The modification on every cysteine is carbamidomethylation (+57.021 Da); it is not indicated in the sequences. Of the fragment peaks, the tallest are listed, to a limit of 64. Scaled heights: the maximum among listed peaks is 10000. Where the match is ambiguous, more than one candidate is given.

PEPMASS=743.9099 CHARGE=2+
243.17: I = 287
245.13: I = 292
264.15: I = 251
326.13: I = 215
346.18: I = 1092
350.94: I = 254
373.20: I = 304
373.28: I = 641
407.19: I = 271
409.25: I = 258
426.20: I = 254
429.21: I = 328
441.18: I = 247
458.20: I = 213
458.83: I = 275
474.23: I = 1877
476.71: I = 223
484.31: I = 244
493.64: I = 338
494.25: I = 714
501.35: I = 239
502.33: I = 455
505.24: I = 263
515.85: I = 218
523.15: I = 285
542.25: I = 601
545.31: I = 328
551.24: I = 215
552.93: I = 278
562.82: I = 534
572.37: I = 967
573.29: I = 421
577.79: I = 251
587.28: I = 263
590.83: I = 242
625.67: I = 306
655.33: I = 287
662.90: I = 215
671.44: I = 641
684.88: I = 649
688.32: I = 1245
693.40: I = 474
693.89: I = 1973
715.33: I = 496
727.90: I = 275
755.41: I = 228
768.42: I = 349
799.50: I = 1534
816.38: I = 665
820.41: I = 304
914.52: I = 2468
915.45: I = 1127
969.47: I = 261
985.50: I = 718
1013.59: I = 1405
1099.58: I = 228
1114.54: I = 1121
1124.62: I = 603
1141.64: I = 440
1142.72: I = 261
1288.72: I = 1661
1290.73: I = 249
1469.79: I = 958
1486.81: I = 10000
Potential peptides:
#1 TPFQVDQVAQLLK (prob. 99%)
Chemical formula: C68H111N17O20; Theoretical neutral mass: 1485.8191 Da; Precursor mass error: -9.3 ppm; Intensity explained: 69%; Bonds covered: 9 of 12; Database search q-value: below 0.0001; Protein: m7GpppX diphosphatase (DCPS, Q8MJJ7); Position in protein: 87-99; Measured neutral mass: 1485.805 Da
Assignments:
m/z 243.17: y2-NH3
m/z 245.13: int(PF)
m/z 346.18: b3
m/z 373.28: y3
m/z 474.23: b4
m/z 484.31: y4-NH3
m/z 562.82: y10-NH3^2
m/z 572.37: y5
m/z 573.29: b5
m/z 587.28: int(PFQVD)
m/z 671.44: y6
m/z 684.88: y12-NH3^2
m/z 688.32: b6
m/z 693.40: y12^2
m/z 715.33: int(PFQVDQ)
m/z 799.50: y7
m/z 816.38: b7
m/z 914.52: y8
m/z 915.45: b8
m/z 969.47: b9-NH3
m/z 1013.59: y9
m/z 1114.54: b10
m/z 1124.62: y10-NH3
m/z 1141.64: y10
m/z 1288.72: y11
m/z 1486.81: precursor

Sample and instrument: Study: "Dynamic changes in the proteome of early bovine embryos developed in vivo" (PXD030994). Sample origin: Bos taurus. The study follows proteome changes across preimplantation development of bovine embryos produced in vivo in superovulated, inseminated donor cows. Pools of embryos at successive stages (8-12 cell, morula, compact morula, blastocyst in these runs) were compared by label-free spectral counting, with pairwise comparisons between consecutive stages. Digestion: trypsin. Source instrument: timsTOF Pro.